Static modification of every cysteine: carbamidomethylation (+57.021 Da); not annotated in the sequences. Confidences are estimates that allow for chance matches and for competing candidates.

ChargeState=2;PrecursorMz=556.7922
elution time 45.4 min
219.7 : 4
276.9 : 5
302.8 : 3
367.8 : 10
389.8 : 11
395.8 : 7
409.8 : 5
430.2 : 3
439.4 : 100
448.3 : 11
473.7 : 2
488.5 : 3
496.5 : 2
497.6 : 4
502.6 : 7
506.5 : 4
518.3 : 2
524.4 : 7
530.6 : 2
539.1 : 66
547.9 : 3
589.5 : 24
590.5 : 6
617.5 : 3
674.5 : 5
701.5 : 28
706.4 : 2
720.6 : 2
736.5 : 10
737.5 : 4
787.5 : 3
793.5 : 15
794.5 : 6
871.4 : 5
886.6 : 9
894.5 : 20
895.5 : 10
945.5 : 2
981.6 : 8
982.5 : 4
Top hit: MSTGFSILTR (0.99)
PTMs: none
Molecular formula: C48H81N13O15S
Matched intensity: 28%
Backbone bonds with an ion: 5 of 9
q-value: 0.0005
Source protein: Proteasome subunit beta (CHLRE_26g756797v5, A0A2K3CN11)
Organism: Chlamydomonas reinhardtii
Observed mass: 1111.570 Da
Order taken from the database: S6-R10
Assigned peaks:
* 589.5 = y(5)
* 736.5 = y(6)
* 793.5 = y(7)
* 894.5 = y(8)
* 981.6 = y(9)
* 524.4 = b(5)
* 706.4 = b(7)-H2O
* 547.9 = precursor-H2O++
* 590.5 = y(5) M+1
* 737.5 = y(6) M+1
* 794.5 = y(7) M+1
* 895.5 = y(8) M+1
* 982.5 = y(9) M+1

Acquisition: Sample species: Chlamydomonas reinhardtii. Digestion was done with trypsin. Dissociation method: CID. Fragment tolerance: 0.5 m/z.